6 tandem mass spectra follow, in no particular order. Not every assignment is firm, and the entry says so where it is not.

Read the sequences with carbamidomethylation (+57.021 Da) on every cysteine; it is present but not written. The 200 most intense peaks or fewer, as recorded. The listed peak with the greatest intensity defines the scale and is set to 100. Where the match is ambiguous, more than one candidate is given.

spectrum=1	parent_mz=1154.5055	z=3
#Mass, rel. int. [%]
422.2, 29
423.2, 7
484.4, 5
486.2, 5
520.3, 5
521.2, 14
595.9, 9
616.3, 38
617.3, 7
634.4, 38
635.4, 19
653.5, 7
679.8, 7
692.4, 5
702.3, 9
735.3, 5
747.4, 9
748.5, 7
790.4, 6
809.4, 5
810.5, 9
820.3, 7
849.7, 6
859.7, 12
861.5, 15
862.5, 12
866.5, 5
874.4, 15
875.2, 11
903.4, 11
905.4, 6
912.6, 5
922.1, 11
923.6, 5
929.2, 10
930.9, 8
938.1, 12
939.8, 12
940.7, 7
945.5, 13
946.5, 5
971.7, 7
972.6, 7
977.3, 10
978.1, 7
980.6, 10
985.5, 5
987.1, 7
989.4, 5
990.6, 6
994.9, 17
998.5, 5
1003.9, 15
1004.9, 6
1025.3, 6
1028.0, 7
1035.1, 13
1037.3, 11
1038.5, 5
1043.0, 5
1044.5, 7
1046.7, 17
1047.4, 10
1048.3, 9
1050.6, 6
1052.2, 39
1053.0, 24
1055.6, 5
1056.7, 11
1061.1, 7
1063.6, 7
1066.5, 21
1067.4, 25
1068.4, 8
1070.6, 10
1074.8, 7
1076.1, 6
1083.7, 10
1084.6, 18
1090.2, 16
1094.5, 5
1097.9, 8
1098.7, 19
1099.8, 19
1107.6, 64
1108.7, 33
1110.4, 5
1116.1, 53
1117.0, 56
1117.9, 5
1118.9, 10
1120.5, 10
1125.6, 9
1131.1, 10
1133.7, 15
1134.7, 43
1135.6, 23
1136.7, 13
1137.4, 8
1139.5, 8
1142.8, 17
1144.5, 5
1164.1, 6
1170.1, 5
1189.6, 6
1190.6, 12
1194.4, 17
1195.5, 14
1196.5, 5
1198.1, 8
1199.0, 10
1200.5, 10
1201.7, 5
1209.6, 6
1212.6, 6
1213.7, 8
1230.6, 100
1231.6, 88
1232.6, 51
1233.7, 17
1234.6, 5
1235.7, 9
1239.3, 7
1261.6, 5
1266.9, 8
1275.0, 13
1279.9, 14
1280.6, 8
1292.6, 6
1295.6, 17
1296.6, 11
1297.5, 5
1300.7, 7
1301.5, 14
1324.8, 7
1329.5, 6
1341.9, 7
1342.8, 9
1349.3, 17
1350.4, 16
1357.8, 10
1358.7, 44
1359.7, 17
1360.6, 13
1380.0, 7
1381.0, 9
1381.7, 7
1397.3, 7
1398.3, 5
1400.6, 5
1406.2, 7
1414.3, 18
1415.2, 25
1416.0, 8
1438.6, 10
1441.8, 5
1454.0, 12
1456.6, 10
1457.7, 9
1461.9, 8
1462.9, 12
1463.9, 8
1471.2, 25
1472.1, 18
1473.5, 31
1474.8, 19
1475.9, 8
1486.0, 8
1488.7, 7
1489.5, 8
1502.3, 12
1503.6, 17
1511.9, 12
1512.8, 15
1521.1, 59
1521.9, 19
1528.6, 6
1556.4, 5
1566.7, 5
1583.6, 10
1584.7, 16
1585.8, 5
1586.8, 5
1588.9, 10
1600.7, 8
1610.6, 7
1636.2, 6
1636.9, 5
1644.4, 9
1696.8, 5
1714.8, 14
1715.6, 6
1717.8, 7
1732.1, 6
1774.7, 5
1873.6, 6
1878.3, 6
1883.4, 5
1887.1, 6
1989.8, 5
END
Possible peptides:
1) NKDTQDSNYQTCQMCLDQPSGQN(deam)ILVCSR (0.35)
2) NKDTQDSNYQTCQMCLDQPSGQ(deam)NILVCSR (0.35)
3) NKDTQDSNYQTCQMCLDQ(deam)PSGQNILVCSR (0.15)
4) other (0.15)
Peak annotations (first sequence): y3 422.2, y3 13C 423.2, y4 521.2, y5 634.4, y5 13C 635.4, b6 702.3, y6 747.4, y7 862.5, y15 2+ 874.4, b8 903.4, b15 2+ 938.1, y8 990.6, b17 2+ 1052.2, b9 1066.5, b18 2+ 1116.1, y10 or y19 2+ 1134.7, y11-H2O 1213.7, b11 1295.6, b11 13C 1296.6, b22 2+ 1300.7, y12 1359.7, y12 13C 1360.6, y23 2+ 1381.0, b12-NH3 or y24 2+ 1438.6, b25 2+ 1471.2, y13 1474.8, y13 13C 1475.9, y25 2+ 1502.3, b26-H2O 2+ 1511.9, b26 2+ 1521.1, b13-NH3 1566.7, b27 2+ 1600.7, b28 2+ 1644.4, b14-H2O 1696.8, b14 1714.8, b14 13C 1715.6

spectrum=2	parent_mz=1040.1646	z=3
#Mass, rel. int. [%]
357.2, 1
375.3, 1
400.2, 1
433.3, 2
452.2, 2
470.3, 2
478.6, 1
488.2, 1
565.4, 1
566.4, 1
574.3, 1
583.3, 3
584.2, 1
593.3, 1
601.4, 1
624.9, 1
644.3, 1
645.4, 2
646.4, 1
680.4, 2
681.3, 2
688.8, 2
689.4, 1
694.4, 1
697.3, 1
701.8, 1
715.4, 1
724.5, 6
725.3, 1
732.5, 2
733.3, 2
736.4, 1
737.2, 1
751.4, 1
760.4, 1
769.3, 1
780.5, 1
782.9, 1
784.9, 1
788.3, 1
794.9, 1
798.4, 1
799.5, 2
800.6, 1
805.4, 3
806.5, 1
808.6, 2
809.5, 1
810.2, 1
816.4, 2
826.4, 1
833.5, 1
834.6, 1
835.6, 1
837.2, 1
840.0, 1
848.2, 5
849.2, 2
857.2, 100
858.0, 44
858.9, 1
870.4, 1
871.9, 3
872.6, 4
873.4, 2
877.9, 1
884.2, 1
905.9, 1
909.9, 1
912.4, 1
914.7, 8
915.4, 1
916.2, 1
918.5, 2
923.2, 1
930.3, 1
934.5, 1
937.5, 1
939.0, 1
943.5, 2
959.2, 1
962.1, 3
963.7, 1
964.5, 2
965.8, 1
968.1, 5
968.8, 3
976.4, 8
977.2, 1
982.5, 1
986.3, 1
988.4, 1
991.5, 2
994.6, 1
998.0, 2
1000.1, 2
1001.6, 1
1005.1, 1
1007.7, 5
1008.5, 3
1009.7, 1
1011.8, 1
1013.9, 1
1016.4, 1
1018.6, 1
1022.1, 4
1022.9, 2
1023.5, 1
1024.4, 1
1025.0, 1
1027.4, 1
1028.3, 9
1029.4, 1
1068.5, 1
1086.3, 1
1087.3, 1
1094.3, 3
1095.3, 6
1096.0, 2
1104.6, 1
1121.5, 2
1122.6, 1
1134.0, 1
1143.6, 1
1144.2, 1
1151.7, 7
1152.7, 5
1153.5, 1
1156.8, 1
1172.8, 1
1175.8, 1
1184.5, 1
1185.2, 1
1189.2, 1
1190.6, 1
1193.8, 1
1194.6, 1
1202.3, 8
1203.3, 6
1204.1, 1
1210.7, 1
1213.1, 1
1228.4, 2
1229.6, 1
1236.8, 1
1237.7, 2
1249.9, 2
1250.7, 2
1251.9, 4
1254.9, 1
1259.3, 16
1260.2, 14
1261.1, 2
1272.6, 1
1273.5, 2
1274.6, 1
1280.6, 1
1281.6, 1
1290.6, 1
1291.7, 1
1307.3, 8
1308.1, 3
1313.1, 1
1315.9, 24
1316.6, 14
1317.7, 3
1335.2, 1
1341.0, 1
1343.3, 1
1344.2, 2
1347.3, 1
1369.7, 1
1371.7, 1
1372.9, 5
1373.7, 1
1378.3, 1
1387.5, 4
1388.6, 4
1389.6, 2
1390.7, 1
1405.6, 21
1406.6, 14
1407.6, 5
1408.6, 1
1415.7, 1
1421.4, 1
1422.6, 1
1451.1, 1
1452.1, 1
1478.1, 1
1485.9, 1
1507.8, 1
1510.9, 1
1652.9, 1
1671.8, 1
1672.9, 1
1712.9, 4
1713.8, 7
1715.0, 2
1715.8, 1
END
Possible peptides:
1) SEGTILNTN(deam)SSSVDPPAAQKEGTTSPDSAQK (0.75)
2) SEGTILN(deam)TNSSSVDPPAAQKEGTTSPDSAQK (0.05)
3) other (0.20)
Peak annotations (first sequence): b5-H2O 470.3, b6-H2O 583.3, b6-H2O 13C 584.2, y6 645.4, y6 13C 646.4, y7 732.5, y16 2+ 808.6, y17 2+ 857.2, y18 2+ 914.7, y10 991.5, y20 2+ 1007.7, y24 2+ 1202.3, b25 2+ 1237.7, y25 2+ 1259.3, y26 2+ 1315.9, y27 2+ 1372.9, b14-H2O 1388.6, y17 1712.9

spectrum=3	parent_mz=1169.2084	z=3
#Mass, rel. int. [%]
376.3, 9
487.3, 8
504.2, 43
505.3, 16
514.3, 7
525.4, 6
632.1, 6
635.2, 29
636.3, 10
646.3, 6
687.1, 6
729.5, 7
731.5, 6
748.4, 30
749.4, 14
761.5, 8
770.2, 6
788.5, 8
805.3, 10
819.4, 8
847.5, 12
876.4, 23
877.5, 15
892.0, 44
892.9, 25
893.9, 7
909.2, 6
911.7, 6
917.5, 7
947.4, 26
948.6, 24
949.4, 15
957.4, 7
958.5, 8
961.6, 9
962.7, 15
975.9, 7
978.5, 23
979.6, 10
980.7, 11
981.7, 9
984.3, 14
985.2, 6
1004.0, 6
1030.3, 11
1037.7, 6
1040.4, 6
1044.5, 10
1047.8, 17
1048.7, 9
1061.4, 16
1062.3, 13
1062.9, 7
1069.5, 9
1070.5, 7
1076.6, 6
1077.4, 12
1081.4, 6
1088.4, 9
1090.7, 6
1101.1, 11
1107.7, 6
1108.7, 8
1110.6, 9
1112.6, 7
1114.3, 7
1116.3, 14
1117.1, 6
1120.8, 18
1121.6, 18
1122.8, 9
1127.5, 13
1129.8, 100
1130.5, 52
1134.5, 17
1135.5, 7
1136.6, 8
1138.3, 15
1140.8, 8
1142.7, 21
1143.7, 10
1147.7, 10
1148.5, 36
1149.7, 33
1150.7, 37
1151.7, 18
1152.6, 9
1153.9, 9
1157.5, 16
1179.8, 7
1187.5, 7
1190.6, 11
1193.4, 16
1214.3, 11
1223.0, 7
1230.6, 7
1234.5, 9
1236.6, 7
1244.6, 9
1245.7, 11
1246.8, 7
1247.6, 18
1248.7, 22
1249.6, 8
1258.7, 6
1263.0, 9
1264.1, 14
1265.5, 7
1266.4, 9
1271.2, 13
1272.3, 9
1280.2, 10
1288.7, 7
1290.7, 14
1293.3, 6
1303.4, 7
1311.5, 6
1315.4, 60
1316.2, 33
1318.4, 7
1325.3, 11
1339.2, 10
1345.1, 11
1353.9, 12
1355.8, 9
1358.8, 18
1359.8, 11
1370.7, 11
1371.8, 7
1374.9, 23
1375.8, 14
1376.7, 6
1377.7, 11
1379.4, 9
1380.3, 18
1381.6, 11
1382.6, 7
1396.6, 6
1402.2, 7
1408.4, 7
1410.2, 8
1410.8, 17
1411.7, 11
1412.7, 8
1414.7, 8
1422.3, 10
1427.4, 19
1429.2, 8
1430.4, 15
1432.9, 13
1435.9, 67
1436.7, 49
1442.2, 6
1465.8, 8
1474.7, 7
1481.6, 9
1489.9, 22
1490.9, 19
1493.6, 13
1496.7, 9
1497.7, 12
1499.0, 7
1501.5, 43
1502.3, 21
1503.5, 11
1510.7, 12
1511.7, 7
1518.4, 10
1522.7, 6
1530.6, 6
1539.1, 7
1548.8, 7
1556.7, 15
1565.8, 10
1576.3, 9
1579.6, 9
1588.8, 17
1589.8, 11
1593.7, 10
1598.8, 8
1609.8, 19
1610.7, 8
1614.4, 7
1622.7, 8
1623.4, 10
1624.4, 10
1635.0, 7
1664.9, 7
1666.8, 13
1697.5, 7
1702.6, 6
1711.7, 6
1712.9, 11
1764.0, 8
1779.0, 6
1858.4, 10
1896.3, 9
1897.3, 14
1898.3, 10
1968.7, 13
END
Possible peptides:
1) VPAFESASGDCLFESN(deam)AIAQYVSNAQLMGANSR (0.45)
2) VPAFESASGDCLFESNAIAQYVSNAQLMGANSR via the M+1 peak (0.40)
3) other (0.15)
Peak annotations (first sequence): y3 376.3, y5-NH3 487.3, y5 504.2, y5 13C 505.3, y6 635.2, y6 13C 636.3, y7 748.4, y7 13C 749.4, y8 876.4, y8 13C 877.5, b17 2+ 892.0, y9 947.4, b19 2+ 984.3, y10-NH3 1044.5, y10 1061.4, y10 13C 1062.3, y20 2+ 1062.9, b21 2+ 1129.8, y21 2+ 1136.6, y11 1148.5, y11 13C 1149.7, y12-NH3 1230.6, b12 1234.5, y12 1247.6, b24 2+ 1280.2, b25 2+ 1315.4, b13 1381.6, b13 13C 1382.6, y13 1410.8, y13 13C 1411.7, b27 2+ 1435.9, y28 2+ 1481.6, b28 2+ 1501.5, b14 1510.7, b14 13C 1511.7, b30 2+ 1565.8, b15-H2O 1579.6, y15 1609.8, b31 2+ 1622.7

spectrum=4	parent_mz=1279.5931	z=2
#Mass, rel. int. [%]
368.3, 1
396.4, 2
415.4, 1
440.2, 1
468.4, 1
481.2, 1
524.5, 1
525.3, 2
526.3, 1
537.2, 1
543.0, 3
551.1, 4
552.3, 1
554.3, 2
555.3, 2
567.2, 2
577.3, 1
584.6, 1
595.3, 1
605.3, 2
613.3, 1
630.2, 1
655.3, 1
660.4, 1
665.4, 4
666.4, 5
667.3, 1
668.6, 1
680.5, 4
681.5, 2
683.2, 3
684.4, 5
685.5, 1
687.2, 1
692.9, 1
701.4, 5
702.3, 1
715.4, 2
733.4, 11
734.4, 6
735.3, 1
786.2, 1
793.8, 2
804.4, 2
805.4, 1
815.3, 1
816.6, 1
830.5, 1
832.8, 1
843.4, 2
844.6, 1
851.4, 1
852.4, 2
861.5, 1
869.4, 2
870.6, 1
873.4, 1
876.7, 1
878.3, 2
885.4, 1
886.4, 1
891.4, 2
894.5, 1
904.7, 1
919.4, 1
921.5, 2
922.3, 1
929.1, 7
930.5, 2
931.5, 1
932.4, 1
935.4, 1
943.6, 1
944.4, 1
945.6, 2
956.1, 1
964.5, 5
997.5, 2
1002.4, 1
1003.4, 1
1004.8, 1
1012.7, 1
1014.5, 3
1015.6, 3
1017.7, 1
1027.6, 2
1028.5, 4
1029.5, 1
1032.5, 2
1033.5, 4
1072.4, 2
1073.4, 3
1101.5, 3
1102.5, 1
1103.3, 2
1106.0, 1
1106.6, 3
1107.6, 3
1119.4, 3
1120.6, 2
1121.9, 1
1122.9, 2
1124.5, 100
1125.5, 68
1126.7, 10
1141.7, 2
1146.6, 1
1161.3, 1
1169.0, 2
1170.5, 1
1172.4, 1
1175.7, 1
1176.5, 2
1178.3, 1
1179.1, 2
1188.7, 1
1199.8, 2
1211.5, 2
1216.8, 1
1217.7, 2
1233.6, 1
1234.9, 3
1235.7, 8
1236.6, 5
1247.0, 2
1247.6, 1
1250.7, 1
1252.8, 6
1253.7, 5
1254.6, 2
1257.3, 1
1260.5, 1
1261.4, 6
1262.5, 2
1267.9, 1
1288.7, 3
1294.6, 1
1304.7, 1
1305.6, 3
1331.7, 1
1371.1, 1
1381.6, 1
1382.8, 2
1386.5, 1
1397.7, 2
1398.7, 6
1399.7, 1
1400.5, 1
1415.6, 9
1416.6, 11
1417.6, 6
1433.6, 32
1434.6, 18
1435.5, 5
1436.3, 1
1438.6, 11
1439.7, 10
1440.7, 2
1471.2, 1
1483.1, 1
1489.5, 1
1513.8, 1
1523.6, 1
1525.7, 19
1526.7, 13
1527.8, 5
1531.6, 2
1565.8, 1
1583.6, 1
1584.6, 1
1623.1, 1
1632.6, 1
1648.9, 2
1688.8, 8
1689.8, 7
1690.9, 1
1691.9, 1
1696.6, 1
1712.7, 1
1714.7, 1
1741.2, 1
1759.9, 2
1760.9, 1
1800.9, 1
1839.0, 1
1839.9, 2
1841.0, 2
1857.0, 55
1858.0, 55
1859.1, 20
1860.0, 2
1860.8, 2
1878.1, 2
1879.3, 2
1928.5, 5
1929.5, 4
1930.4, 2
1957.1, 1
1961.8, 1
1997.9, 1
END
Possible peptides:
1) EANVESAPAYSGEQPPSYESIFGK via the M+1 peak (0.99)
Peak annotations: b5-H2O 525.3, y6 680.5, y6 13C 681.5, b7-NH3 684.4, b7-NH3 13C 685.5, b7 701.4, b7 13C 702.3, y7 843.4, b9 869.4, b9 13C 870.6, y17 2+ 929.1, y18 2+ 964.5, b10-H2O 1014.5, b10-NH3 1015.6, y9 1027.6, b10 1032.5, b11-H2O 1101.5, y10-H2O 1106.6, b11 1119.4, b11 13C 1120.6, y10 1124.5, y10 13C 1125.5, y22 2+ 1179.1, y11-NH3 1235.7, y11-NH3 13C 1236.6, b13-NH3 1288.7, b13 1305.6, b14-H2O 1415.6, b14-NH3 1416.6, b14-NH3 13C 1417.6, b14 1433.6, b14 13C 1434.6, y13 1438.6, y13 13C 1439.7, y14 1525.7, y14 13C 1526.7, y15 1688.8, y15 13C 1689.8, y16 1759.9, y16 13C 1760.9, y17-NH3 1839.9, y17-NH3 13C 1841.0, y17 1857.0, y17 13C 1858.0

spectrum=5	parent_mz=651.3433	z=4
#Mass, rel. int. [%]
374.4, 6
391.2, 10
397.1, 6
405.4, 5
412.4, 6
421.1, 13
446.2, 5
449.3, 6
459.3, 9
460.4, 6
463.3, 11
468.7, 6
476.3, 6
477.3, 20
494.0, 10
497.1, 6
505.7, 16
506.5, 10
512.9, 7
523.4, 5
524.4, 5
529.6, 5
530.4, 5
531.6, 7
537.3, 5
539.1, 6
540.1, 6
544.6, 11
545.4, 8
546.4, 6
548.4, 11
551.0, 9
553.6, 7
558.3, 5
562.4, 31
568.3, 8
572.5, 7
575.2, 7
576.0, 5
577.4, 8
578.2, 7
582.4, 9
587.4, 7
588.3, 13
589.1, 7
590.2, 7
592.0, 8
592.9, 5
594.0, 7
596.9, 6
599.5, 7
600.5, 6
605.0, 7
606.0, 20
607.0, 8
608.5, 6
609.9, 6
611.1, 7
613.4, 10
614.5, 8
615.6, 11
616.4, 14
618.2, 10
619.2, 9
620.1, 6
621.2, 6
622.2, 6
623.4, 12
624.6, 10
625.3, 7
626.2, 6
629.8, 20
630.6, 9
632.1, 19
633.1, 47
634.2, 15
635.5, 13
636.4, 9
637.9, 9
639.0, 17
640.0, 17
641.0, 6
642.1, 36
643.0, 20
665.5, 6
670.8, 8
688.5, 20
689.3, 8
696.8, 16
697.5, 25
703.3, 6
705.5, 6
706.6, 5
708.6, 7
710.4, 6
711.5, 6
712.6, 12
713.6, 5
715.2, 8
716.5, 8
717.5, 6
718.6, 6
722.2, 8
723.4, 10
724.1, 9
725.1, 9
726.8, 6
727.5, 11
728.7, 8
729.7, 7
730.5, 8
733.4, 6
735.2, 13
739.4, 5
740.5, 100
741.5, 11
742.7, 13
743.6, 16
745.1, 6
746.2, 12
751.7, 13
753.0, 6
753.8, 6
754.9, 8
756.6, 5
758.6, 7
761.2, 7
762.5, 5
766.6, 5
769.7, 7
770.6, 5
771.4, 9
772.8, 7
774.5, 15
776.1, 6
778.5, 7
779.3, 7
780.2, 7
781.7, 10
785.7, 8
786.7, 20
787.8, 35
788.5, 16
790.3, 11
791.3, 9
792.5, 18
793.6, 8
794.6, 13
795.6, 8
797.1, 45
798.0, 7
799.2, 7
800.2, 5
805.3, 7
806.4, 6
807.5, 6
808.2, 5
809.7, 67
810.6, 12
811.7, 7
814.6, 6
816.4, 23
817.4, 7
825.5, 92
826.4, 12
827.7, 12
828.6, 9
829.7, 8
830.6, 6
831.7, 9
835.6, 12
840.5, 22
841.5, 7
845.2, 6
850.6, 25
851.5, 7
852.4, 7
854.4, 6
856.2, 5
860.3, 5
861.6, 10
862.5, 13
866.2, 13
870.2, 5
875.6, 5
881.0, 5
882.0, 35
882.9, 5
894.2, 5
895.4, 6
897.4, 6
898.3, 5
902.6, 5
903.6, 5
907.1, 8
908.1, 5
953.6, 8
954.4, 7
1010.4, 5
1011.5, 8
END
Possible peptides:
1) LNYHQALLGLSQN(deam)GVDILDFKDK (0.60)
2) LNYHQALLGLSQ(deam)NGVDILDFKDK (0.10)
3) other (0.30)
Peak annotations (first sequence): b3 391.2, y4 537.3, b10 2+ 562.4, b11 2+ 606.0, y11 2+ 633.1, b13 2+ or b6 727.5, y13 2+ 740.5, y14 2+ 797.1, y15 2+ 825.5, b7 840.5, b7 13C 841.5, y16 2+ 882.0, b8 953.6

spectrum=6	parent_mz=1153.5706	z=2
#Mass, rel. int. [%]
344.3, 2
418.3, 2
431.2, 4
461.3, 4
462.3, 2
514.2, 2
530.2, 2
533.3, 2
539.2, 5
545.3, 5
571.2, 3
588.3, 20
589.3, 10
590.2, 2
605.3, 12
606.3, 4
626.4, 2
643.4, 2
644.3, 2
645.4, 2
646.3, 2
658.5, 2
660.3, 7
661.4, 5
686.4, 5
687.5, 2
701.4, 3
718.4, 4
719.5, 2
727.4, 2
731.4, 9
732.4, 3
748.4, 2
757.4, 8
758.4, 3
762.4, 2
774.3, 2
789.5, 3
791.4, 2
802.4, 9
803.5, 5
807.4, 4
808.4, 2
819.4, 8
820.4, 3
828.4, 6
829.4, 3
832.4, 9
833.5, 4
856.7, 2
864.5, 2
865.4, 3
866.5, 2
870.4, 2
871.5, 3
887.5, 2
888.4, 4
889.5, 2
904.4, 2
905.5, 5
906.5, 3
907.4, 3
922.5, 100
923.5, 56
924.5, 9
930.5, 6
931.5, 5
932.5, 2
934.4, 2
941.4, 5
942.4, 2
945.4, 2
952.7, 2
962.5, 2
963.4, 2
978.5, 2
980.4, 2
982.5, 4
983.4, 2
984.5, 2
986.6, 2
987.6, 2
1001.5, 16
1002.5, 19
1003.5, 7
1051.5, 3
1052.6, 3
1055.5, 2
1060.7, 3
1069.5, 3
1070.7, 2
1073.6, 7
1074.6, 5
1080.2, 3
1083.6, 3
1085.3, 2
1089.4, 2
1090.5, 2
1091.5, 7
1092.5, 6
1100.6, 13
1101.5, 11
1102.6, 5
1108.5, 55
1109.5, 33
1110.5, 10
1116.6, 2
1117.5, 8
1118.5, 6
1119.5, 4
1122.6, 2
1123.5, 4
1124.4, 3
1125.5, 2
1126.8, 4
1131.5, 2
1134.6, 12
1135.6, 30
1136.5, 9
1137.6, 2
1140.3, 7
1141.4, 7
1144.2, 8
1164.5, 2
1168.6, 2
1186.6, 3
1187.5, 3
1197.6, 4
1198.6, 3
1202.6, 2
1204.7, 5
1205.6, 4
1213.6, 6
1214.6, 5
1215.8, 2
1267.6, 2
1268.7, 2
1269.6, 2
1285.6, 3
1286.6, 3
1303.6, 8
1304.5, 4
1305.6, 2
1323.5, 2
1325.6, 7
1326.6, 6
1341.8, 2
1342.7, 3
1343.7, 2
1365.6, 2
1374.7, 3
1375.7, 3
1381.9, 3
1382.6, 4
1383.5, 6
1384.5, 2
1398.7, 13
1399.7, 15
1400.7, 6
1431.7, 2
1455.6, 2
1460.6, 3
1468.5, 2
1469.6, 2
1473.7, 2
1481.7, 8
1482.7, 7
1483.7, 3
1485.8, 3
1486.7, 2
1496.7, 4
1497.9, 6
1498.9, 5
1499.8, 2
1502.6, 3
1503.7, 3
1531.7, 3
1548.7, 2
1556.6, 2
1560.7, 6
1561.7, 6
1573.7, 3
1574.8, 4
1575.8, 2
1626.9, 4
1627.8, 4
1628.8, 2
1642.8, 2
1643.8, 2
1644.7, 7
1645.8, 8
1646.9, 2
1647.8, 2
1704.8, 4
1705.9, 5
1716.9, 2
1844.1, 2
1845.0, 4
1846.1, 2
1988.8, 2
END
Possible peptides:
1) QFANSLYGVQQQLAAFNSYR via the M+1 peak (0.45)
2) QFAN(deam)SLYGVQQQLAAFNSYR (0.30)
3) QFANSLYVGQQQLAAFNSYR via the M+1 peak (0.20)
Peak annotations (first sequence): b4 461.3, b4 13C 462.3, b5-H2O 530.2, y4 539.2, b6-NH3 644.3, y5 686.4, y5 13C 687.5, y6 757.4, y6 13C 758.4, b7-NH3 807.4, b7-NH3 13C 808.4, y7 828.4, y7 13C 829.4, y8 941.4, y8 13C 942.4, b9-NH3 963.4, y9-H2O 1051.5, y9 1069.5, b10-H2O 1090.5, b10-NH3 1091.5, b10-NH3 13C 1092.5, b10 1108.5, b10 13C 1109.5, y10 1197.6, y10 13C 1198.6, y11 1325.6, y11 13C 1326.6, b13-NH3 1460.6, y13 1481.7, y13 13C 1482.7, b14-NH3 1531.7, y14-NH3 1627.8, y14-NH3 13C 1628.8, y16 1845.0, y16 13C 1846.1

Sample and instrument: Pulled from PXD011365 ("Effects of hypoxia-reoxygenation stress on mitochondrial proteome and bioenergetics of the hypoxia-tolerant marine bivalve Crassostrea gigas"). The sample was sourced from Magallana gigas. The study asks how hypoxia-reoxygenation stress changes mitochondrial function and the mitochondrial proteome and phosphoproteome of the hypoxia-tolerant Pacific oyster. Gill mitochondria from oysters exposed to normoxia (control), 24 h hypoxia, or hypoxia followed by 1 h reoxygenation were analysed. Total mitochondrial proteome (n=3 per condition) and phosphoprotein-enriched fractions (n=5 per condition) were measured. Proteins were subjected to digestion with trypsin. Fragment masses are of low resolution, good to about 0.5 m/z.